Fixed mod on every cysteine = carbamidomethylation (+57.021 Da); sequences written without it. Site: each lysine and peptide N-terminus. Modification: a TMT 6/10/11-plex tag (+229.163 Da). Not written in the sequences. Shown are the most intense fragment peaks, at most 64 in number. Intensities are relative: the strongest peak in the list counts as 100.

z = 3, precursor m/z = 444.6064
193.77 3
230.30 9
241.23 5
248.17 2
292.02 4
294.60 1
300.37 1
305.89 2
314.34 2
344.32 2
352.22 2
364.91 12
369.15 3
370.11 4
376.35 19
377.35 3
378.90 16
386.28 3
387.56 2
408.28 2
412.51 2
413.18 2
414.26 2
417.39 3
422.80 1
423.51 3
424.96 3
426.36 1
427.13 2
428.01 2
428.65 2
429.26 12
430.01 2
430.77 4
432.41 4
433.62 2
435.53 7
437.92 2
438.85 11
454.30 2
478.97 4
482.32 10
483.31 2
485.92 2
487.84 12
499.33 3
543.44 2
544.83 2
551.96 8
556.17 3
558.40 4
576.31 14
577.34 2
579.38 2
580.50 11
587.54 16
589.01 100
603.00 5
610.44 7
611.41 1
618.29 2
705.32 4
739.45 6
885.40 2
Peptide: RIQEEAK
Probability correct: 55%
Lower-ranked matches: RLQEEAK 40%
Neutral mass: 1330.797 Da
Peaks accounted for (top candidate):
193.77 3 n/a
230.30 9 n/a
241.23 5 n/a
248.17 2 n/a
292.02 4 n/a
294.60 1 n/a
300.37 1 n/a
305.89 2 n/a
314.34 2 n/a
344.32 2 n/a
352.22 2 n/a
364.91 12 n/a
369.15 3 n/a
370.11 4 n/a
376.35 19 y1
377.35 3 y1 M+1
378.90 16 b4(2+)
386.28 3 b1
387.56 2 n/a
408.28 2 n/a
412.51 2 n/a
413.18 2 n/a
414.26 2 n/a
417.39 3 y5(2+)
422.80 1 n/a
423.51 3 n/a
424.96 3 n/a
426.36 1 n/a
427.13 2 n/a
428.01 2 n/a
428.65 2 n/a
429.26 12 y2-H2O
430.01 2 n/a
430.77 4 n/a
432.41 4 n/a
433.62 2 n/a
435.53 7 n/a
437.92 2 n/a
438.85 11 parent-H2O(3+)
454.30 2 n/a
478.97 4 b6(2+)
482.32 10 b2-NH3
483.31 2 b2-NH3 M+1
485.92 2 n/a
487.84 12 n/a
499.33 3 b2
543.44 2 n/a
544.83 2 n/a
551.96 8 n/a
556.17 3 n/a
558.40 4 y3-H2O
576.31 14 y3
577.34 2 y3 M+1
579.38 2 n/a
580.50 11 n/a
587.54 16 n/a
589.01 100 n/a
603.00 5 n/a
610.44 7 b3-NH3
611.41 1 b3-NH3 M+1
618.29 2 n/a
705.32 4 y4
739.45 6 n/a
885.40 2 n/a

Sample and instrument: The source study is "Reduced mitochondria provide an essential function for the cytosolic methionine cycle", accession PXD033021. The sample under study is from Paratrimastix pyriformis. The sample: material: cells; tmt channels: differential centrifugation subcellular fractions (LOPIT). Proteins were proteolysed with trypsin. Instrument: Orbitrap Fusion; fragmentation: CID. Fragments were measured at unit resolution, so match them within 0.5 m/z.